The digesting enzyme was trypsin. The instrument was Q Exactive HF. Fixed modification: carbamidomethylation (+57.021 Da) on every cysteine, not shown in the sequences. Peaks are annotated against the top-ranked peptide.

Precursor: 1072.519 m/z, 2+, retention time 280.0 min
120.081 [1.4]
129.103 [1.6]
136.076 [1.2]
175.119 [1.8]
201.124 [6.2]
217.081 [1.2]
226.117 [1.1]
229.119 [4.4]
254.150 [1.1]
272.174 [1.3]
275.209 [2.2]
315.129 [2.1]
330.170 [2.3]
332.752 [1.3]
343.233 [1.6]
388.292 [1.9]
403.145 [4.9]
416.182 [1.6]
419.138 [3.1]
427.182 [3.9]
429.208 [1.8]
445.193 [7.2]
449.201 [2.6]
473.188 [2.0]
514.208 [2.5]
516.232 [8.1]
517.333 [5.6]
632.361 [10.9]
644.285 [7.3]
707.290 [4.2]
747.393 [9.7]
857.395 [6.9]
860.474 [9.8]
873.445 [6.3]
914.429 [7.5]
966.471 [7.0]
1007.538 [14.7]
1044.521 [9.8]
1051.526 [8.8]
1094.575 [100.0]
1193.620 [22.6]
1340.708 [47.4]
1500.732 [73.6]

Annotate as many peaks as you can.
275.209 is y2, 388.292 is y3, 517.333 is y4, 632.361 is y5, 747.393 is y6, 860.474 is y7, 1007.538 is y8, 1094.575 is y9, 1193.620 is y10, 1340.708 is y11, 1500.732 is y12, 229.119 is b2, 330.170 is b3, 445.193 is b4, 516.232 is b5, 644.285 is b6, 129.103 is y1-H2O, 427.182 is b4-H2O, 201.124 is a2, 217.081 is int. TD, 315.129 is int. DAQ, 473.188 is int. LDDE, 120.081 is imm(F)

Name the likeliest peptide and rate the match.
DITDAQCFVSFLDDEIKK - almost certain, 99%

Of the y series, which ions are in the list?
y2, y3, y4, y5, y6, y7, y8, y9, y10, y11 and y12.

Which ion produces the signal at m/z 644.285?
m/z 644.285: b6, the first 6 residues (DITDAQ), charge 1+.

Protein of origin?
IMC sub-compartment protein ISP3 (BN1205_101640, B9PJE6, Toxoplasma gondii), residues 133 to 150.